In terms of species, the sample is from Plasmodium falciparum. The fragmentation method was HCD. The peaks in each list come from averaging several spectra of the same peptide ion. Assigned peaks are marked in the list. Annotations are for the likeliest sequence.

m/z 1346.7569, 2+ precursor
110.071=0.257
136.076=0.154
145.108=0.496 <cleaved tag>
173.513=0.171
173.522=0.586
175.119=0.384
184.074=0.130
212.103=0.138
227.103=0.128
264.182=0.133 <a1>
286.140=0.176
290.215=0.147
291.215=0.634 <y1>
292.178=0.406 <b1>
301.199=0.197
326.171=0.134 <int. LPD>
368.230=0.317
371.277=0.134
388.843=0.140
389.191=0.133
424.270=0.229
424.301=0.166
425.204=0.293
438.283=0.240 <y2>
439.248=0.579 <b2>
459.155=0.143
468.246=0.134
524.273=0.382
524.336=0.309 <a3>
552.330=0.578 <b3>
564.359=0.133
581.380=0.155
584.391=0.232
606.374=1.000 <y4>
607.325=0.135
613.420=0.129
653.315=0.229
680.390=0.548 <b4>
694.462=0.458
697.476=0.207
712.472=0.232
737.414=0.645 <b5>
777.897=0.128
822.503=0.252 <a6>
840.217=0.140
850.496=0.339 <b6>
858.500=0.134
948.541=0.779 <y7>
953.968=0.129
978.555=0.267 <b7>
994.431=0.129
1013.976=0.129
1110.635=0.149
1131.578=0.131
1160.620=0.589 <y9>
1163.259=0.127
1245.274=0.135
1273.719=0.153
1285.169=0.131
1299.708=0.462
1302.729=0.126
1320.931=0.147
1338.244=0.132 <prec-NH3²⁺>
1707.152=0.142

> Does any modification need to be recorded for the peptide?
Yes, report an iTRAQ 4-plex tag on the N-terminus and an iTRAQ 4-plex tag on K21.

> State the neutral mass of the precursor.
2691.499 Da, calculated as (m/z − 1.00728) × 2.

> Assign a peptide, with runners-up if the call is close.
(itraq4)-FFLQGIQLNTILPDARDPAFK(itraq4)
Probability correct: 99%

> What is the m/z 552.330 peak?
The peak at m/z 552.330 belongs to b3, i.e. the first 3 residues (FFL), charge 1+.

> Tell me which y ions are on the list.
y1, y2, y4, y7 and y9.